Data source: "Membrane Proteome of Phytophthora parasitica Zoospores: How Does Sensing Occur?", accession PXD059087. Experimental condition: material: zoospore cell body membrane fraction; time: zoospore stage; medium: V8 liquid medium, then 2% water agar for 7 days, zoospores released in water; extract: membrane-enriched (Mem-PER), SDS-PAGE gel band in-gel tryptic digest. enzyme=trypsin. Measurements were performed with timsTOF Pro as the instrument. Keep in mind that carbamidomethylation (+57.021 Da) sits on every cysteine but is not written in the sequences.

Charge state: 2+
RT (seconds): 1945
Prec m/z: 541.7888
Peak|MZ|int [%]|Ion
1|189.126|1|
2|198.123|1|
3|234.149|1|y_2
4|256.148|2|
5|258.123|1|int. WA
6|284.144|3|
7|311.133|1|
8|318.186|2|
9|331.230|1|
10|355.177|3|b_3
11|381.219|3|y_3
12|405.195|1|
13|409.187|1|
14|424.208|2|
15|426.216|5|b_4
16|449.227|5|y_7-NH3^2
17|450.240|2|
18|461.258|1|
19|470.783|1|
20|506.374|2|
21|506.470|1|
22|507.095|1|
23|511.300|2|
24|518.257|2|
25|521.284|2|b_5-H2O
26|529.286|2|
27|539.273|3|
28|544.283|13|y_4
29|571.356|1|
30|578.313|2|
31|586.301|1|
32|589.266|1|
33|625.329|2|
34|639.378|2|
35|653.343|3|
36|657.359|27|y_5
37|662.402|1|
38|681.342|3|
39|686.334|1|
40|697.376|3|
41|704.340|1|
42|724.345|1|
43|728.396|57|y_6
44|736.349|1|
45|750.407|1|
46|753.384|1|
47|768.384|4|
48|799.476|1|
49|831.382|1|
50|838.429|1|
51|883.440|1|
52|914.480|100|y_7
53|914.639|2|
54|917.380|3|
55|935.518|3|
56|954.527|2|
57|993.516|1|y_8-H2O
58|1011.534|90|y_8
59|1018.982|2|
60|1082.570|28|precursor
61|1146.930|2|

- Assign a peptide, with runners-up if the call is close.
  APWALYFSK
P(correct): 99%
Not ruled out: none close